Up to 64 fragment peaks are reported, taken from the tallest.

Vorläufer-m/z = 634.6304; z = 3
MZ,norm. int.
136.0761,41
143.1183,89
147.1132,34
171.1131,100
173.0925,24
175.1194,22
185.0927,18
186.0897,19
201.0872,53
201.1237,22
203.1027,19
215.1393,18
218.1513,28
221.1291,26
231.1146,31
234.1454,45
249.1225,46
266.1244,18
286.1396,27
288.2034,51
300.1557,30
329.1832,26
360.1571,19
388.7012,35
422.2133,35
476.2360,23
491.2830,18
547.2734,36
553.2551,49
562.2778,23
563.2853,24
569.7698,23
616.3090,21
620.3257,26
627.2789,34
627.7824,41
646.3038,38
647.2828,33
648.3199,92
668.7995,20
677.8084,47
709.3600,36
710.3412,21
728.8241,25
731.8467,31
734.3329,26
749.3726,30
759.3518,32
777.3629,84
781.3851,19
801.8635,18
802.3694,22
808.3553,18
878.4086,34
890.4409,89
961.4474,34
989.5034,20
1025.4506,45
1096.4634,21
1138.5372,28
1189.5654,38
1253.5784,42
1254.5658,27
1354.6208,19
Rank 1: VAEFTTN(deam)LM(ox)EEEEKSK
Conf.: confident
Not ruled out: -
Chemical formula: C80H128N18O33S
Calculated monoisotopic mass: 1900.8612 Da
Error: +4.3 ppm
Bond coverage: 12 of 15
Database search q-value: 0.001
Source protein: Myosin-9 (Myh9, Q8VDD5)
Annotation: [(171.1131, "b2"), (143.1183, "a2"), (677.8084, "y11²⁺"), (234.1454, "y2"), (1025.4506, "y8"), (627.7824, "y10²⁺+i"), (1189.5654, "y10-CH4SO"), (627.2789, "y10²⁺"), (961.4474, "y8-CH4SO"), (878.4086, "y7"), (147.1132, "y1"), (749.3726, "y6"), (300.1557, "b3"), (1138.5372, "y9"), (620.3257, "y5"), (569.7698, "y9²⁺"), (802.3694, "y13²⁺+i"), (668.7995, "y11-H2O²⁺"), (1354.6208, "y11"), (801.8635, "y13²⁺"), (491.2830, "y4")]

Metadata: The specimen is from Mus musculus. Experimental condition: strain: C2C12; material: myoblast cell protein extract; treatment: biotinylated lnc-GD2H RNA pulldown; extract: streptavidin RNA pulldown, excised gel band. Cleaved with trypsin. Instrument of acquisition: Q Exactive.